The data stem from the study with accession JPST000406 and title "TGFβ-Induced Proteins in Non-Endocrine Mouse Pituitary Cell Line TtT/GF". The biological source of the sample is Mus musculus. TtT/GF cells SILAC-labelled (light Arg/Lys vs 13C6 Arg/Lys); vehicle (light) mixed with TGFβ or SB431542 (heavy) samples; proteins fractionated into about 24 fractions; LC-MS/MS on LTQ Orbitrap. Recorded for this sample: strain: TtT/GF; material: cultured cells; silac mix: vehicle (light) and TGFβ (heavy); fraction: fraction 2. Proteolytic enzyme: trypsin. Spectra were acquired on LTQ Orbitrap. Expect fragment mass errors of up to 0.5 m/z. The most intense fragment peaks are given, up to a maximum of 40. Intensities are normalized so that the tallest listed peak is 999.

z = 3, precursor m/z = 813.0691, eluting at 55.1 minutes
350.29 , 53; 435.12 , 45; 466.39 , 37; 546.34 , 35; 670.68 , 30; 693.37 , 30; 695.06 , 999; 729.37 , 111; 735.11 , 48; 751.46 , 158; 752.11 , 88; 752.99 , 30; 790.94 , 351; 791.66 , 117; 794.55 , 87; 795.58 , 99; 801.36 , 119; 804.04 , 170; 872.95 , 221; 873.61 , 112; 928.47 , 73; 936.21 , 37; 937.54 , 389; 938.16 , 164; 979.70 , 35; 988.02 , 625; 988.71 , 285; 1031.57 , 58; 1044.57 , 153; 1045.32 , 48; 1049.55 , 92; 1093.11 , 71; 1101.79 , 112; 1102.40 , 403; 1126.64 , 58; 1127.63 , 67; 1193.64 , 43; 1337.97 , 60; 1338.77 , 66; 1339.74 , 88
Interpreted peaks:
350.29,b3
435.12,a4
466.39,y4
546.34,b5-H2O
693.37,b6
695.06,y12^2+
735.11,y19^3+
751.46,y13^2+
872.95,y15^2+
928.47,y16-H2O^2+
936.21,b8
937.54,y16^2+
988.02,y17^2+
1031.57,b9-H2O
1044.57,y9 or y18^2+
1049.55,b9
1093.11,y19-H2O^2+
1102.40,y19^2+
Peptide: YADLTEDQLPSC[Carbamidomethyl]ESLK[Label:13C(6)]DTIAR[Label:13C(6)] (confidence 99%)
PTMs: carbamidomethylation on C12, a heavy SILAC label on K16 and a heavy SILAC label on R21
Formula: C90[13C]12H165N27O39S
Calculated monoisotopic mass: 2436.1881 Da
Cleavages seen: 8 of 20
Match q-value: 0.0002
Source protein: Phosphoglycerate mutase 1 (Pgam1, Q9DBJ1)
Protein's organism: Mus musculus
Neutral mass: 2436.185 Da